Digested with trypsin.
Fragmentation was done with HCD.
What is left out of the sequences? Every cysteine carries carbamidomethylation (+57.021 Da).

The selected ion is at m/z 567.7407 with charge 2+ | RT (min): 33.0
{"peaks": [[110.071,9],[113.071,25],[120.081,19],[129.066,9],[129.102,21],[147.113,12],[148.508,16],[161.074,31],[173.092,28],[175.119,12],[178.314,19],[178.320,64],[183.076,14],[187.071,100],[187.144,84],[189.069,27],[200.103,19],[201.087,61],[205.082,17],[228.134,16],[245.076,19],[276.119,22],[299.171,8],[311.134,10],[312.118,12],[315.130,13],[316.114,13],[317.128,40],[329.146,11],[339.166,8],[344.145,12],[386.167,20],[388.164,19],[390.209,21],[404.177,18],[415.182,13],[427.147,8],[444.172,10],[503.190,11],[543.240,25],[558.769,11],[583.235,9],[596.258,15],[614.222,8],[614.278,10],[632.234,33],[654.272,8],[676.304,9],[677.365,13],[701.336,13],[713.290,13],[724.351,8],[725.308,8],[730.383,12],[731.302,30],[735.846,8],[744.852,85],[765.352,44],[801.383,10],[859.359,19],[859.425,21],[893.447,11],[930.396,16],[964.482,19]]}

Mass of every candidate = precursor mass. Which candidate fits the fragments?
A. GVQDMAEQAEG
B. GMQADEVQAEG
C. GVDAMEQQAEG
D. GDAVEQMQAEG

Option B. Series b and y, matched ions: 6 for A, 11 for B, 6 for C and 6 for D.

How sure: very high
Assigned peaks: a(2) (161.074) | y(2)-H2O (187.071) | b(2) (189.069) | y(2) (205.082) | y(3) (276.119) | int(VQA) (299.171) | int(QAE-H2O) (311.134) | int(QAD) (315.130) | int(ADE) (316.114) | b(3) (317.128) | int(QAE) (329.146) | int(DEV) (344.145) | y(4)-H2O (386.167) | b(4) (388.164) | y(4) (404.177) | int(ADEV) (415.182) | int(QADE) (444.172) | b(5) (503.190) | b(6)-H2O (614.222) | y(6)-H2O (614.278) | b(6) (632.234) | b(7)-H2O (713.290) | b(7) (731.302) | b(8) (859.359) | b(9) (930.396)